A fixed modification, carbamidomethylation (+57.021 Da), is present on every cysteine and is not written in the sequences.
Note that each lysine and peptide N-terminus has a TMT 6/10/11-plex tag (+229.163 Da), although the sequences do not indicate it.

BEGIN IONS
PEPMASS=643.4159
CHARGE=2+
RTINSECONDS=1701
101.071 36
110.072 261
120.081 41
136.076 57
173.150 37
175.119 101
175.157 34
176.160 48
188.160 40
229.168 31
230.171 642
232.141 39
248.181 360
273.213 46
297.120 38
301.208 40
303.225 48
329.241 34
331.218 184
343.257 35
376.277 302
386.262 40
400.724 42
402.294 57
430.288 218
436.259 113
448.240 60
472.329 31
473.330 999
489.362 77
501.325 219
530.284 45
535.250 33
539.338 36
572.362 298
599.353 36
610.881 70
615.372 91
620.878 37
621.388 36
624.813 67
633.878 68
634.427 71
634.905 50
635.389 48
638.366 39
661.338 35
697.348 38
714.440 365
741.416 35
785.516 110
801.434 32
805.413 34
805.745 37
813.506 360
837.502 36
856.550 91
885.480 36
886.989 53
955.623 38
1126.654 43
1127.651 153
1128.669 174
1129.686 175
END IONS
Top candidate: TVAAAAVPK
Assignment confidence: 0.99
Chemical formula: C53[13C]8H106N12[15N]2O15; Mass error: +0.1 ppm; Bonds covered: 7 of 8; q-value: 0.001; Protein match: Death-inducer obliterator 1 (Dido1, A0A8I5ZXE0); Observed mass: 1284.817 Da
Fragment annotation: y2 (473.330), cleaved tag (230.171), b6 (714.440), b7 (813.506), y1 (376.277), b4 (572.362), b3 (501.325), b2 (430.288), b1 (331.218), y6 (785.516), y7 (856.550), a2 (402.294), p-NH3++ (634.905), a1 (303.225), y8 (955.623)

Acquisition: The material is from Rattus norvegicus. Sample details: material: adenohypophysis; multiplexed conditions: negative control and GnRH (gonadorelin) treated. enzyme=trypsin. The peptide ions were fragmented by HCD; the mass spectrometer was Q Exactive HF.